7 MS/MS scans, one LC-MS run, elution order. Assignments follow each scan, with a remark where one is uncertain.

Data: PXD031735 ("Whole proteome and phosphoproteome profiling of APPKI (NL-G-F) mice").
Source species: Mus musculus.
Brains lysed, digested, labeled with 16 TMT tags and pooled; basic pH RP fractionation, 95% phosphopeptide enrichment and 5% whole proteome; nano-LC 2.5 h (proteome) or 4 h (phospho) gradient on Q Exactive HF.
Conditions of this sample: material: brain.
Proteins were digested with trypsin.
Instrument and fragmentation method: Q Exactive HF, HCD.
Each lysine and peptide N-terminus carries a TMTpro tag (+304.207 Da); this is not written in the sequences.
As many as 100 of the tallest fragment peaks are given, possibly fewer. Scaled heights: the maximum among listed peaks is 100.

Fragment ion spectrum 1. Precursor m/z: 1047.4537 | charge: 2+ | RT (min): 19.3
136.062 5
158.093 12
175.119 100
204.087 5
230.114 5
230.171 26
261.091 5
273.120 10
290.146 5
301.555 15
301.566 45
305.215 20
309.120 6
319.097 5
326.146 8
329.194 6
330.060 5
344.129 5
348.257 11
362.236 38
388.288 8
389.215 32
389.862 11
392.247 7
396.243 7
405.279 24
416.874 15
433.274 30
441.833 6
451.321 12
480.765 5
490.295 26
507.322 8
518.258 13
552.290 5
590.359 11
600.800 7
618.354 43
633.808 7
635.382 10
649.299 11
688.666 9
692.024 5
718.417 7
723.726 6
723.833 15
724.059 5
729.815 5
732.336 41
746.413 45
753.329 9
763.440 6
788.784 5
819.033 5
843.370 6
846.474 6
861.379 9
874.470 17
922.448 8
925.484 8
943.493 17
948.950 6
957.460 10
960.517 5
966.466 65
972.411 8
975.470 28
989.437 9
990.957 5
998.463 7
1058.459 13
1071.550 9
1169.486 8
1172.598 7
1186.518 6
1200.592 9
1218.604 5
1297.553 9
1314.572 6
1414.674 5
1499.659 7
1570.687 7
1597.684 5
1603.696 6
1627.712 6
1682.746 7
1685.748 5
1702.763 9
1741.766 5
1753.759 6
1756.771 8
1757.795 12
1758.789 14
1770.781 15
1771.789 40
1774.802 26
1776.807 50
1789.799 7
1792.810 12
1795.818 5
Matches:
1) GAGQQQS[Phospho]QEM[Oxidation]MEVDR, 0.90
2) GAGQQQS[Phospho]QEMM[Oxidation]EVDR, 0.05
The fragments leave the site open.
Intensity explained: 41%
Taxon: Mus musculus
Stretches of unproven order: S7-M10
Ions assigned, assuming the first: 175.119 is y1+ | 290.146 is y2+ | 389.215 is y3+ | 518.258 is y4+ | 649.299 is y5+ | 362.236 is b1+ | 433.274 is b2+ | 490.295 is b3+ | 618.354 is b4+ | 746.413 is b5+ | 874.470 is b6+ | 158.093 is y1-NH3+ | 273.120 is y2-NH3+ | 732.336 is y6-CH4SO+ | 861.379 is y7-CH4SO+ | 989.437 is y8-CH4SO+ | 943.493 is b7-H3PO4+ | 1071.550 is b8-H3PO4+ | 1200.592 is b9-H3PO4+ | 405.279 is a2+ | 590.359 is a4+ | 718.417 is a5+ | 846.474 is a6+ | 998.463 is prec-H3PO4++ | 305.215 is tag ion

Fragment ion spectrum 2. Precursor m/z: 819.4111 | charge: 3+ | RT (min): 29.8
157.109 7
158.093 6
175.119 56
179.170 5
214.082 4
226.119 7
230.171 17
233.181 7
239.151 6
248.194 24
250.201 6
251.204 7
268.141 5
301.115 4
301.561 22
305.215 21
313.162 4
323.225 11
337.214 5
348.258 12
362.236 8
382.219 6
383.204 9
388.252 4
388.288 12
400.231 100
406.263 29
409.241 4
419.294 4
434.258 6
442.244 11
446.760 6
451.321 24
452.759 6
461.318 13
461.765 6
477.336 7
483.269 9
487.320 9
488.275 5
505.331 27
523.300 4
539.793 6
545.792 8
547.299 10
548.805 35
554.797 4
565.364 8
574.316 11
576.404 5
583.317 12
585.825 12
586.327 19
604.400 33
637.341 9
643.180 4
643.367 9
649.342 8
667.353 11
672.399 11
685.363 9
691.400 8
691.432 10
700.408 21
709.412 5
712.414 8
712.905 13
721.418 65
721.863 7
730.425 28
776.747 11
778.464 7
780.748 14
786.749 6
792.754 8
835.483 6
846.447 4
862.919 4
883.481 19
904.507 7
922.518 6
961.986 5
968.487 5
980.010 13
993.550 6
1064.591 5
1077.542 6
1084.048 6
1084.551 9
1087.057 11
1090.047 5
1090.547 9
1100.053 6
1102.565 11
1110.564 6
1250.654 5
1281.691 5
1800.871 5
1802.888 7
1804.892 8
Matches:
1) TVVSSGSAAGEGEVRPST[Phospho]PQR, 0.98
Intensity explained: 37%
Taxon: Mus musculus
Stretches of unproven order: G10-E11, G12-R15, P16-T18, P19-Q20
Ions assigned: 175.119 is y1+ | 400.231 is y3+ | 406.263 is b1+ | 505.331 is b2+ | 604.400 is b3+ | 691.432 is b4+ | 778.464 is b5+ | 835.483 is b6+ | 922.518 is b7+ | 993.550 is b8+ | 1064.591 is b9+ | 1250.654 is b11+ | 846.447 is b15++ | 157.109 is y1-H2O+ | 158.093 is y1-NH3+ | 382.219 is y3-H2O+ | 383.204 is y3-NH3+ | 483.269 is y4-H3PO4+ | 667.353 is y6-H3PO4+ | 461.765 is y8-H3PO4++ | 554.797 is y10-H3PO4++ | 487.320 is b2-H2O+ | 904.507 is b7-H2O+ | 980.010 is b18-H3PO4++ | 477.336 is a2+ | 576.404 is a3+ | 786.749 is prec-H3PO4+++ | 442.244 is GEVR internal | 305.215 is tag ion

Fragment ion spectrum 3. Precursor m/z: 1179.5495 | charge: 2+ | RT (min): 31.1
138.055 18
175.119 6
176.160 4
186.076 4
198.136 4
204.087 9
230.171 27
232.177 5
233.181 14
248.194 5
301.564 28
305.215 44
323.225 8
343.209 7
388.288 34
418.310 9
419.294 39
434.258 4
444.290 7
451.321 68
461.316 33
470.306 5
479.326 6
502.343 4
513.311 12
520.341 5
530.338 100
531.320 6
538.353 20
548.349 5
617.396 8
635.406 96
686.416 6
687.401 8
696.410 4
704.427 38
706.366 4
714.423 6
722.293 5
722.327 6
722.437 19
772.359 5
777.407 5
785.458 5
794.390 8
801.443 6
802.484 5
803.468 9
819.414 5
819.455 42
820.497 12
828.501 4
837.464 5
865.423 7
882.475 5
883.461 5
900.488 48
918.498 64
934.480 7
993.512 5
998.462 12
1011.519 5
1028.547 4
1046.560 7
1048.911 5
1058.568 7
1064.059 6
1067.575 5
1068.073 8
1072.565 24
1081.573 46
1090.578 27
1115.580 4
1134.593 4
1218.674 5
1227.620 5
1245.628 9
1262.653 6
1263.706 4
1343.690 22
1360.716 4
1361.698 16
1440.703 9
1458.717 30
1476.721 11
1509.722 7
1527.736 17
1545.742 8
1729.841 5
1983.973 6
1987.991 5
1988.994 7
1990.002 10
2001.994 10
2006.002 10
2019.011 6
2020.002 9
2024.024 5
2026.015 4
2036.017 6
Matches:
1) RSPS[Phospho]ADQSLDDS[Phospho]PSK, 0.55
2) RS[Phospho]PSADQSLDDS[Phospho]PSK, 0.45
The fragments leave the site open.
Taxon: Mus musculus
Ions assigned, assuming the first: 451.321 is y1+ | 538.353 is y2+ | 635.406 is y3+ | 461.316 is b1+ | 548.349 is b2+ | 998.462 is b6+ | 520.341 is y2-H2O+ | 617.396 is y3-H2O+ | 704.427 is y4-H3PO4+ | 819.455 is y5-H3PO4+ | 934.480 is y6-H3PO4+ | 1134.593 is y8-H3PO4+ | 1262.653 is y9-H3PO4+ | 530.338 is b2-H2O+ | 531.320 is b2-NH3+ | 714.423 is b4-H3PO4+ | 794.390 is b4-H2O+ | 785.458 is b5-H3PO4+ | 865.423 is b5-H2O+ | 900.488 is b6-H3PO4+ | 1028.547 is b7-H3PO4+ | 1115.580 is b8-H3PO4+ | 1343.690 is b10-H3PO4+ | 1458.717 is b11-H3PO4+ | 305.215 is tag ion

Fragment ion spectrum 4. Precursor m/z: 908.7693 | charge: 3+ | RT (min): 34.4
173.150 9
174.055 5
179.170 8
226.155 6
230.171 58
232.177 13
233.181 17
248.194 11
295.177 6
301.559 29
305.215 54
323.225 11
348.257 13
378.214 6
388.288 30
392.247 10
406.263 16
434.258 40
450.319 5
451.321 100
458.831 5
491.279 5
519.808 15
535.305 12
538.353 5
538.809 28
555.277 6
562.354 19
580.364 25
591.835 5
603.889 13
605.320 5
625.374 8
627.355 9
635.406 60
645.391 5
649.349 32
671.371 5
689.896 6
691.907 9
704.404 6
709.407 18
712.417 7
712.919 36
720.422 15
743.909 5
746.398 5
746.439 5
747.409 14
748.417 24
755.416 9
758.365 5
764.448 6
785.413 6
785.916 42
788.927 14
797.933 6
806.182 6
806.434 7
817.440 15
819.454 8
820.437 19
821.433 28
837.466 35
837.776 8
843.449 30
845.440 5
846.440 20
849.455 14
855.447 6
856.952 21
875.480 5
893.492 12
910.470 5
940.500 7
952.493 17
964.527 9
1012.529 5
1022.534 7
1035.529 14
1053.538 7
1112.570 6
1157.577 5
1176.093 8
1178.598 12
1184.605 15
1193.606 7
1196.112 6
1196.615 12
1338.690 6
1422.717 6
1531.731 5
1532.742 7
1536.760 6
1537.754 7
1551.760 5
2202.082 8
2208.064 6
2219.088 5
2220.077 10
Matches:
1) ETNVS[Phospho]KEDT[Phospho]DQEEK, 0.99
Intensity explained: 35%
Taxon: Mus musculus
Stretches of unproven order: S5-T9
Ions assigned: 451.321 is y1+ | 580.364 is y2+ | 709.407 is y3+ | 837.466 is y4+ | 952.493 is y5+ | 434.258 is b1+ | 535.305 is b2+ | 649.349 is b3+ | 748.417 is b4+ | 562.354 is y2-H2O+ | 819.454 is y4-H2O+ | 820.437 is y4-NH3+ | 1035.529 is y6-H3PO4+ | 817.440 is b5-H3PO4+ | 625.374 is b6-H3PO4++ | 689.896 is b7-H3PO4++ | 747.409 is b8-H3PO4++ | 406.263 is a1+ | 720.422 is a4+ | 305.215 is tag ion

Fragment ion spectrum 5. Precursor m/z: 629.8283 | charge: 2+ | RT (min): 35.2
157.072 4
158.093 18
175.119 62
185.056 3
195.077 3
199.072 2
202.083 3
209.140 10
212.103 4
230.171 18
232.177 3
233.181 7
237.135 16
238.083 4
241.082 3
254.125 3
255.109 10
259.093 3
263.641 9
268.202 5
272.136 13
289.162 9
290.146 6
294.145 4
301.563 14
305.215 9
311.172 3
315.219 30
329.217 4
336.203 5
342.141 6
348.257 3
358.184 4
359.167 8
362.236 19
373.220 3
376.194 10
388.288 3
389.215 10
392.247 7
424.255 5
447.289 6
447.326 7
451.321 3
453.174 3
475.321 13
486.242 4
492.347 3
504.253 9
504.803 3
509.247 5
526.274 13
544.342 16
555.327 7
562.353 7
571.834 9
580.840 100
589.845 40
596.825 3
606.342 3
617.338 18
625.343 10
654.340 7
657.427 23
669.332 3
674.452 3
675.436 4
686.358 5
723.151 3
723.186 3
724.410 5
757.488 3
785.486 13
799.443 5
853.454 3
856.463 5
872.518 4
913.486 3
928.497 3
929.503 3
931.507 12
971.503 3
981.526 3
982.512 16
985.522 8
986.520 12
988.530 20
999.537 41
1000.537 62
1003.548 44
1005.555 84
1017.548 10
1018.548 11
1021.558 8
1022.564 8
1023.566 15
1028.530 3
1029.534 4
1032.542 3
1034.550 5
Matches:
1) GLS[Phospho]LQSNR, 0.99
Intensity explained: 33%
Taxon: Mus musculus
Stretches of unproven order: none
Ions assigned: 175.119 is y1+ | 289.162 is y2+ | 376.194 is y3+ | 504.253 is y4+ | 617.338 is y5+ | 362.236 is b1+ | 475.321 is b2+ | 158.093 is y1-NH3+ | 272.136 is y2-NH3+ | 358.184 is y3-H2O+ | 359.167 is y3-NH3+ | 486.242 is y4-H2O+ | 686.358 is y6-H3PO4+ | 799.443 is y7-H3PO4+ | 544.342 is b3-H3PO4+ | 657.427 is b4-H3PO4+ | 785.486 is b5-H3PO4+ | 872.518 is b6-H3PO4+ | 447.326 is a2+ | 580.840 is prec-H3PO4++ | 305.215 is tag ion

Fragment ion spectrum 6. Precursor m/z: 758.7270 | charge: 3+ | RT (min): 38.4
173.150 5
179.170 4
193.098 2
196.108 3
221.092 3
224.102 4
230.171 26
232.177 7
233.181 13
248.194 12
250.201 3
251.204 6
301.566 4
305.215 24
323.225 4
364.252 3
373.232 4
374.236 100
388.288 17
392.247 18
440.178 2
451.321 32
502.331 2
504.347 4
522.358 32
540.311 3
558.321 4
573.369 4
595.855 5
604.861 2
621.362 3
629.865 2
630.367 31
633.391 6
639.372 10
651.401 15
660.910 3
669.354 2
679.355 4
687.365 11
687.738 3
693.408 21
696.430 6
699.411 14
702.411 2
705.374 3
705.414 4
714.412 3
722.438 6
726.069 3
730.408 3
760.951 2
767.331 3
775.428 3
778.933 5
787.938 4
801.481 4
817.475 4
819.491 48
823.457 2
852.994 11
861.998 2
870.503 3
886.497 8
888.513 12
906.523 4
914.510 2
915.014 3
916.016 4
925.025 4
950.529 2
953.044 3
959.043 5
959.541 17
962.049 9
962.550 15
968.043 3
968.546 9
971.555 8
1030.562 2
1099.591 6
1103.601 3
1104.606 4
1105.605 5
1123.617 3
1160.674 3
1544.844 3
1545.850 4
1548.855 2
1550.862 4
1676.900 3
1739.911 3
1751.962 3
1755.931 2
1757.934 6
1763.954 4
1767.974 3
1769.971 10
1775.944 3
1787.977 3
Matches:
1) S[Phospho]PSEAKS[Phospho]PAEAK, 0.90
2) SPS[Phospho]EAKS[Phospho]PAEAK, 0.05
The fragments leave the site open.
Intensity explained: 31%
Taxon: Mus musculus
Stretches of unproven order: S1-S7
Ions assigned, assuming the first: 451.321 is y1+ | 522.358 is y2+ | 651.401 is y3+ | 722.438 is y4+ | 819.491 is y5+ | 504.347 is y2-H2O+ | 633.391 is y3-H2O+ | 705.414 is y4-NH3+ | 801.481 is y5-H2O+ | 888.513 is y6-H3PO4+ | 660.910 is y7-H3PO4++ | 696.430 is y8-H3PO4++ | 760.951 is y9-H3PO4++ | 852.994 is y11-H3PO4++ | 558.321 is b3-H3PO4+ | 687.365 is b4-H3PO4+ | 767.331 is b4-H2O+ | 595.855 is b6-H3PO4++ | 679.355 is b7-H3PO4++ | 726.069 is prec-H3PO4+++ | 817.475 is PSEAK internal | 305.215 is tag ion

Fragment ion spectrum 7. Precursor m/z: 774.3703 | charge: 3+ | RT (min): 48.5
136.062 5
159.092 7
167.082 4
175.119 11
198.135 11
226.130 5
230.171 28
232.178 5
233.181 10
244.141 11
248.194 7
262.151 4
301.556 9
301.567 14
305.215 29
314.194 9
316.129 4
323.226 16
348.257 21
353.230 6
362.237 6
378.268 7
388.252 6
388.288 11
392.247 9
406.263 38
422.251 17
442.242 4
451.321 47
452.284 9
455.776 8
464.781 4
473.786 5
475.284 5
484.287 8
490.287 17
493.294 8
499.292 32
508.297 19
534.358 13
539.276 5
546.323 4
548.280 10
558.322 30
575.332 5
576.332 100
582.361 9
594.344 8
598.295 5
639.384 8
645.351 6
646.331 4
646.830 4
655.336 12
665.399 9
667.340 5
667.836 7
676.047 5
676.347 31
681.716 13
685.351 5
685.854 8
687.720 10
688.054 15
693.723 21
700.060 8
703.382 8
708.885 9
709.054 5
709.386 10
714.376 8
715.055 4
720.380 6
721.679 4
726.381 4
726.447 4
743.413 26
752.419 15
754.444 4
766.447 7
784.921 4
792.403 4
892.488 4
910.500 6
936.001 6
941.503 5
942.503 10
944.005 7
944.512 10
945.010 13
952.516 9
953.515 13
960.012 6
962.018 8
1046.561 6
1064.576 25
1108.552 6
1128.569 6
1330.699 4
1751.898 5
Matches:
1) TSTPVRS[Phospho]PGGS[Phospho]TM[Oxidation]MK, 0.45
2) TST[Phospho]PVRS[Phospho]PGGSTM[Oxidation]MK, 0.30
3) TSTPVRS[Phospho]PGGST[Phospho]M[Oxidation]MK, 0.25
The fragments leave the site open.
Taxon: Mus musculus
Ions assigned, assuming the first: 451.321 is y1+ | 582.361 is y2+ | 406.263 is b1+ | 493.294 is b2+ | 594.344 is b3+ | 473.786 is b6++ | 665.399 is y3-CH4SO+ | 766.447 is y4-CH4SO+ | 475.284 is b2-H2O+ | 576.332 is b3-H2O+ | 464.781 is b6-H2O++ | 508.297 is b7-H3PO4++ | 548.280 is b7-H2O++ | 378.268 is a1+ | 353.230 is PVR internal | 305.215 is tag ion